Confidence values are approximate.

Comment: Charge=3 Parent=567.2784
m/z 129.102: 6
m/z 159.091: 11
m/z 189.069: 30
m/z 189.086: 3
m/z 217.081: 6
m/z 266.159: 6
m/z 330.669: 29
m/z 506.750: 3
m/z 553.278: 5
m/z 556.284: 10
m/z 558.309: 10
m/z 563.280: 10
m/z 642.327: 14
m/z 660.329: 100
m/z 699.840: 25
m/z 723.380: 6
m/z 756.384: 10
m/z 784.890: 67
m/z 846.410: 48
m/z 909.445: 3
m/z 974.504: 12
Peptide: MGLDATHKWPGETTR (high)
Elemental formula: C73H114N22O23S
Calculated monoisotopic mass: 1698.8148 Da
Precursor error: -0.8 ppm
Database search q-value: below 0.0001
Source protein: 3-octaprenyl-4-hydroxybenzoate carboxy-lyase (ubiD, Q88CG8)
Location: 448-462
Organism: Pseudomonas putida
Annotation:
563.28 y5
660.33 y6
330.67 y6++
846.41 y7
974.50 y8
556.28 y9++
642.33 y11++
699.84 y12++
756.38 y13++
784.89 y14++
189.07 b2
266.16 int(HK)
159.09 imm W

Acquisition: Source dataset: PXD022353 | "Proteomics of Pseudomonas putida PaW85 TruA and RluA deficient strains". Sample organism: Pseudomonas putida KT2440. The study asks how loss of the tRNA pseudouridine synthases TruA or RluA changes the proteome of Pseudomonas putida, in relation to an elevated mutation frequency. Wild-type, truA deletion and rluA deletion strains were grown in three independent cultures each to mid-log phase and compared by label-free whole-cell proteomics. Sample details: strain: PaW85 (KT2440 isogenic); material: whole cells; genotype: wild type; medium: M9 glucose + casamino acids; time: mid-log phase. Digest: trypsin. The spectra were recorded on LTQ Orbitrap XL.